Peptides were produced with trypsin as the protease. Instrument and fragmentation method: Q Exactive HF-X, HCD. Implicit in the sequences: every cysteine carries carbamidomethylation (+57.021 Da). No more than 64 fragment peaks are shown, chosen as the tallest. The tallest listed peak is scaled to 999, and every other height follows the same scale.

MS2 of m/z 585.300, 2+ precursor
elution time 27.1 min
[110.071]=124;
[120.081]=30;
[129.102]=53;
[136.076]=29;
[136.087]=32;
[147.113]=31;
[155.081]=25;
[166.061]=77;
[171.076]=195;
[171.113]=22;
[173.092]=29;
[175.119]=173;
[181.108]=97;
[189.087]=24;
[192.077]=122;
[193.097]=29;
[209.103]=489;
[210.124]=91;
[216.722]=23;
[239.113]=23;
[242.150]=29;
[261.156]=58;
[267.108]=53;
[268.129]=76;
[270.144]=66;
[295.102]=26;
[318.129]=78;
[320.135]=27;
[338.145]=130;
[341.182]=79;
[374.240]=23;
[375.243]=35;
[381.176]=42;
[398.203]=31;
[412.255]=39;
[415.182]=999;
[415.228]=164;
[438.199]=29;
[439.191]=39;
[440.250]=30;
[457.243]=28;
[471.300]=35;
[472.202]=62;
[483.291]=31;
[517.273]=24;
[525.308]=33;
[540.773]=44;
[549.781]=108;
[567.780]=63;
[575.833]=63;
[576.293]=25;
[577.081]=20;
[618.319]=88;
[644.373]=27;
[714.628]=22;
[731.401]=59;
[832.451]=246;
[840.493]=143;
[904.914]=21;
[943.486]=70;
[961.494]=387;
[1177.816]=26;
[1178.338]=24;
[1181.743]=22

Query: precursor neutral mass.
Mass (neutral) 1168.585 Da, computed as (m/z − 1.00728) × 2.

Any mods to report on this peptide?
None.

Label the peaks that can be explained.
175.119 y1 +R | 517.273 y4 +NLD | 618.319 y5 +T | 731.401 y6 +L | 832.451 y7 +T | 961.494 y8 +E | 549.781 y9++ +H | 209.103 b2 +AH | 338.145 b3 +E | 439.191 b4 +T | 943.486 y8-H2O | 540.773 y9-H2O++ | 320.135 b3-H2O | 181.108 a2 | 576.293 prec-H2O++ | 110.071 immonium H

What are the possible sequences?
1. AHETLTNLDR (0.99)